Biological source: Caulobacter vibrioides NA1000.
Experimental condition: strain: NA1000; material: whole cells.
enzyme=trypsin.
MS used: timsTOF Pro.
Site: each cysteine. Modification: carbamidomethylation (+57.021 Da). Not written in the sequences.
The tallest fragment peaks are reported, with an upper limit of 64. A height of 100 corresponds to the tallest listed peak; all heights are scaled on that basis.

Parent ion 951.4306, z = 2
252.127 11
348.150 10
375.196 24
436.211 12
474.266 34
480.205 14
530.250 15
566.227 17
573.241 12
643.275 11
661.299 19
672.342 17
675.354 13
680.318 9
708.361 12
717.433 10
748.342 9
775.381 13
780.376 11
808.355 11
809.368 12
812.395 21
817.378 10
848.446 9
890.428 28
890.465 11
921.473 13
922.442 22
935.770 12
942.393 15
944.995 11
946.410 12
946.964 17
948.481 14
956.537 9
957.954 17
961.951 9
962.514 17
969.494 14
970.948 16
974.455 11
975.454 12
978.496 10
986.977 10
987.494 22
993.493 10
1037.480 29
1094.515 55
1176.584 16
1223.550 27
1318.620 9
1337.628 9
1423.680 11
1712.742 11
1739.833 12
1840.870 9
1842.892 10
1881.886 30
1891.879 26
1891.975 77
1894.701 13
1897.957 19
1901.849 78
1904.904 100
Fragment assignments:
375.196 → y3 +AER
474.266 → y4 +V
890.428 → y8
1037.480 → y9 +F
1094.515 → y10 +G
1223.550 → y11 +E
1423.680 → y13 +SL
812.395 → y15²⁺ +EA
566.227 → b5
808.355 → b7 +LE
1318.620 → y12-H2O
661.299 → b6-H2O
1901.849 → precursor
Proposed sequence: MFEASLEGFSEEAVAER
Probability: 99%
Close rivals: n/a
Chemical formula: C82H124N20O30S
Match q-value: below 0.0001
Source protein: 2-polyprenylphenol 6-hydroxylase accessory protein ubiB (CCNA_03421, A0A0H3CD82)
Precursor neutral mass: 1900.847 Da